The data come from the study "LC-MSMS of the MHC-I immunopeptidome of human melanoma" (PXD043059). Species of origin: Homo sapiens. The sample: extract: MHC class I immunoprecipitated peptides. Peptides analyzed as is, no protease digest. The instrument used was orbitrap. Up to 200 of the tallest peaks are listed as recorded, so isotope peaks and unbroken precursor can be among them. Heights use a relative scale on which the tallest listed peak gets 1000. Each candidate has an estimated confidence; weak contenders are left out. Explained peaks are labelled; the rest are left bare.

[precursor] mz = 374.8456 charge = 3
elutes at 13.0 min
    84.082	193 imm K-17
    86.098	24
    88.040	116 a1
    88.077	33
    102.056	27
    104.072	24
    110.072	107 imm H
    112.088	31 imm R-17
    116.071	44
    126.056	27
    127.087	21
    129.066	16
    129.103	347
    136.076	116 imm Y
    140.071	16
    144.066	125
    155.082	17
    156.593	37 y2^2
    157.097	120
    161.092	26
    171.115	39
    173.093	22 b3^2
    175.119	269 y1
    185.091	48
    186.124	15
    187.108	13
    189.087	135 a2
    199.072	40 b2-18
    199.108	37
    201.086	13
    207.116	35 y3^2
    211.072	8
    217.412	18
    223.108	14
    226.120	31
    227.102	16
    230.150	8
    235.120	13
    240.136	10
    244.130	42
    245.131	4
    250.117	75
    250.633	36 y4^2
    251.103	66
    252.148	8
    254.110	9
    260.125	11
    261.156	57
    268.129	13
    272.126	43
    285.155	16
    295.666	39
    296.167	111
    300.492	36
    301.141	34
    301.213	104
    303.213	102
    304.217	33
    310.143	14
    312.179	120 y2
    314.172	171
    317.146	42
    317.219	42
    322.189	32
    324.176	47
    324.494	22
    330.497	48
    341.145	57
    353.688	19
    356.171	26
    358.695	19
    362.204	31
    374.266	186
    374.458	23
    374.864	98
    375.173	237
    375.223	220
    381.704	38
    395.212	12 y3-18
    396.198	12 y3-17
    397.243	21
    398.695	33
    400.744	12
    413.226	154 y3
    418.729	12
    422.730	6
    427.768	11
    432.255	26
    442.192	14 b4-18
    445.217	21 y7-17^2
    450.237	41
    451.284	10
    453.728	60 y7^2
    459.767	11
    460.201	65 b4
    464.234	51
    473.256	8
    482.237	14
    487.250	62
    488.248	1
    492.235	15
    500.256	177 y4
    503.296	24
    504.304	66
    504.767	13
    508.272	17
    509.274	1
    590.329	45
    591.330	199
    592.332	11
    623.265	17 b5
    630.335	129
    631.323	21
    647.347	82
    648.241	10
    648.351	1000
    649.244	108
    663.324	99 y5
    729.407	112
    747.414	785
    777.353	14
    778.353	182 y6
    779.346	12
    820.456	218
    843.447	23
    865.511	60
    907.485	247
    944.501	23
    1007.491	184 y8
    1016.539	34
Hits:
1) DTKDYSTHR, 99%
Calculated monoisotopic mass: 1121.5102 Da
Precursor error: +4.3 ppm
Cleavages seen: 8 of 8
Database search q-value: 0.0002
Protein match: HAUS augmin-like complex subunit 3 (HAUS3, Q68CZ6)
Location: 442-450
Protein's organism: Homo sapiens
Residues the ladder does not order: none